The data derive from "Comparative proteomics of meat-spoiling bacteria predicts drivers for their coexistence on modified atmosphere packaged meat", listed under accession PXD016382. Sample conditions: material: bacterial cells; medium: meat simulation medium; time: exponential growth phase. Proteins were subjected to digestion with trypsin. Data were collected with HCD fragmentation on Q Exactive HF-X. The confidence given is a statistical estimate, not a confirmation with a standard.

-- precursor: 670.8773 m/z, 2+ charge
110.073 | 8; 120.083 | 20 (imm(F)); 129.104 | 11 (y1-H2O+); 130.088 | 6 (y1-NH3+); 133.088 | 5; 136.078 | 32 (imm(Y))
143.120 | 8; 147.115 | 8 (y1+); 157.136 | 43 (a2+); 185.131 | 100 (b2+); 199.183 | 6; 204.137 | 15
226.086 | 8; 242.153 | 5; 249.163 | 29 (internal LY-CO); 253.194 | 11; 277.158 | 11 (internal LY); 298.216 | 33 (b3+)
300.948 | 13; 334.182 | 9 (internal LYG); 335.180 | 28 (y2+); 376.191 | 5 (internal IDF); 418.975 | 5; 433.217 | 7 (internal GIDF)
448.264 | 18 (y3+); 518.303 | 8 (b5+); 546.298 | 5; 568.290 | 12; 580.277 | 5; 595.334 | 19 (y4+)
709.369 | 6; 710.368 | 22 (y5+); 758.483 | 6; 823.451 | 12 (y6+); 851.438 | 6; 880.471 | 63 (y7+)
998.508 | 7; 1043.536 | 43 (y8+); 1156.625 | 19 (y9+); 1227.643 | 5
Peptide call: IALYGIDFLM[Carbamidomethyl]K 0.75; or another sequence or form 0.25
Neutral mass: 1339.740 Da